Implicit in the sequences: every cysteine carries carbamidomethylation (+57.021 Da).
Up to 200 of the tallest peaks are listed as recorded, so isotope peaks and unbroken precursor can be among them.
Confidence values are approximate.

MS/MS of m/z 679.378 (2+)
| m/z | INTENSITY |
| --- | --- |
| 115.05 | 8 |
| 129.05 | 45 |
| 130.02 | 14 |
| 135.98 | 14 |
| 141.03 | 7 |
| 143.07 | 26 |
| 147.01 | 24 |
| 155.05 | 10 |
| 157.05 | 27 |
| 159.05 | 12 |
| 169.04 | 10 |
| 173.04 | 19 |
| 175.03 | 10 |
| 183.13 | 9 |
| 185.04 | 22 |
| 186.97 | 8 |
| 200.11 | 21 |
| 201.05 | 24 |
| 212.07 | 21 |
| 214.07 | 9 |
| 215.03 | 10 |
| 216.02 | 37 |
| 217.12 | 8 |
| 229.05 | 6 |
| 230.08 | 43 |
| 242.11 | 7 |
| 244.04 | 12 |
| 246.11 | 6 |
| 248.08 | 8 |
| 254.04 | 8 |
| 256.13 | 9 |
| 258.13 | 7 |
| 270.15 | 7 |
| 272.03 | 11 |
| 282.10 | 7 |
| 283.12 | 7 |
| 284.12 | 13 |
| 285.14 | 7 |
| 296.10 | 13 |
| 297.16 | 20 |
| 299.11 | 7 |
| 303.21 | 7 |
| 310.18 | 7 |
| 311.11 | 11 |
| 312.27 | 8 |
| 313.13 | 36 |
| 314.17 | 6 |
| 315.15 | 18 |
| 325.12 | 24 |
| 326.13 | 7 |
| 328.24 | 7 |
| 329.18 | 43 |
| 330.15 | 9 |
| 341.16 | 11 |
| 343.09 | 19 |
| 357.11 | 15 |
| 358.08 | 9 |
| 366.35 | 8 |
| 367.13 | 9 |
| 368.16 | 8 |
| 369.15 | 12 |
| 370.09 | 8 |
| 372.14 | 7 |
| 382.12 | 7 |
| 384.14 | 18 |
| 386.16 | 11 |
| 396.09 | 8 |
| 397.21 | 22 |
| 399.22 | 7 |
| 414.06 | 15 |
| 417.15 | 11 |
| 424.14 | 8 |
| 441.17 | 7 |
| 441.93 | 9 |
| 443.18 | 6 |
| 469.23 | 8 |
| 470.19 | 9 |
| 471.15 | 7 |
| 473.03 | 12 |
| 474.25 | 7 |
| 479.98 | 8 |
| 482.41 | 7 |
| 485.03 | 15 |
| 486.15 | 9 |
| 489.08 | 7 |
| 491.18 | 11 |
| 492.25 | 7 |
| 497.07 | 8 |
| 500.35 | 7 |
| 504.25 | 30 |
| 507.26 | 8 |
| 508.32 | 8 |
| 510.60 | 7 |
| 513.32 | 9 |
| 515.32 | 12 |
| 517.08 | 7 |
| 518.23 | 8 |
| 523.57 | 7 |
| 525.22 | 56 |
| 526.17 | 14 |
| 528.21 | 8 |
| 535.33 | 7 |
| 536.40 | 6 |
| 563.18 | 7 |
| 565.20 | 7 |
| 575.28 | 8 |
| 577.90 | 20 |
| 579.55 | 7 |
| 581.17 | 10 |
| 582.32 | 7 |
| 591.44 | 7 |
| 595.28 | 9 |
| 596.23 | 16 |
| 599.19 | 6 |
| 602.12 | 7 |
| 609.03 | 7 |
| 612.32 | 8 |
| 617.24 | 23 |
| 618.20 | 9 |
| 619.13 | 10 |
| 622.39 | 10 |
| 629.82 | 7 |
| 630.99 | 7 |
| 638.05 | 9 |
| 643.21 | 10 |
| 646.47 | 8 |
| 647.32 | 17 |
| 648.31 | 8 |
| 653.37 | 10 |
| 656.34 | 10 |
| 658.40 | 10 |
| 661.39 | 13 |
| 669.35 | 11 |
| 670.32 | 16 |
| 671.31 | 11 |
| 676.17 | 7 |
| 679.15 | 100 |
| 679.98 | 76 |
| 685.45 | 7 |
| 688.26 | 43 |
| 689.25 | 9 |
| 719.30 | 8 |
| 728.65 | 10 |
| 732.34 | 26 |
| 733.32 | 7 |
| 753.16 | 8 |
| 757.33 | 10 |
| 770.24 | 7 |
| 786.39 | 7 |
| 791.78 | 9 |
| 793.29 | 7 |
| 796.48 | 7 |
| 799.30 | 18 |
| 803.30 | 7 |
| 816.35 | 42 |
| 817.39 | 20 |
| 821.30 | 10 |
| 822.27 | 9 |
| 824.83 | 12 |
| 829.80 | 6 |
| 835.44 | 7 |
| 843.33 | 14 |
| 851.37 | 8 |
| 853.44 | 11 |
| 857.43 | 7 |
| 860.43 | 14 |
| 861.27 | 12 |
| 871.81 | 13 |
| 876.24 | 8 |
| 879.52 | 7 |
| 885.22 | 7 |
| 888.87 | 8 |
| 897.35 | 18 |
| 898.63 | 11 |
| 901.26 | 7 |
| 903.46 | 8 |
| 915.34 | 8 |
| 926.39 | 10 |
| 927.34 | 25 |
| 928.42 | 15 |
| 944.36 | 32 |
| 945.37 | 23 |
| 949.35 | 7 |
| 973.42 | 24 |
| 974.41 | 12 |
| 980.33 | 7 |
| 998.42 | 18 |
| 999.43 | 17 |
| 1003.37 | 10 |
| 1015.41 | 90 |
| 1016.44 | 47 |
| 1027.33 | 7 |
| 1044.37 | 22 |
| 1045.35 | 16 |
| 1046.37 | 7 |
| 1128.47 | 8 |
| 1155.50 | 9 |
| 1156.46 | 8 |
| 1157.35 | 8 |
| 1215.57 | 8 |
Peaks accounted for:
115.05  a2
129.05  y1-H2O
143.07  b2
147.01  y1
212.07  b3-H2O
229.05  y2-NH3
230.08  b3
246.11  y2
303.21  y3
315.15  a4
325.12  b4-H2O
343.09  b4
386.16  a5
396.09  b5-H2O
414.06  b5
417.15  y4
504.25  y5
525.22  b6-NH3
526.17  b6-NH3 isotope
617.24  y6
618.20  y6 isotope
688.26  y7
689.25  y7 isotope
816.35  y8
817.39  y8 isotope
944.36  y9
945.37  y9 isotope
1015.41  y10
1016.44  y10 isotope
1128.47  y11
1215.57  y12
Proposed peptide: AASIAQQALSNGVK
Posterior probability: 99%
Chemical formula: C57H100N18O20
Monoisotopic mass: 1356.7361 Da
From protein: Aconitate hydratase, mitochondrial (A0A913X5C2)

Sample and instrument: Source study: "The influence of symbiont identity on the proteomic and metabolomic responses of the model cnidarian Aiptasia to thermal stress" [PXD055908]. The sample analysed here came from Exaiptasia diaphana. Sample conditions: material: host tissue fraction (symbionts removed). Enzymatic digestion was performed using trypsin. The instrument was Orbitrap Fusion Lumos, and the fragmentation method was HCD. Fragment tolerance: 0.5 m/z.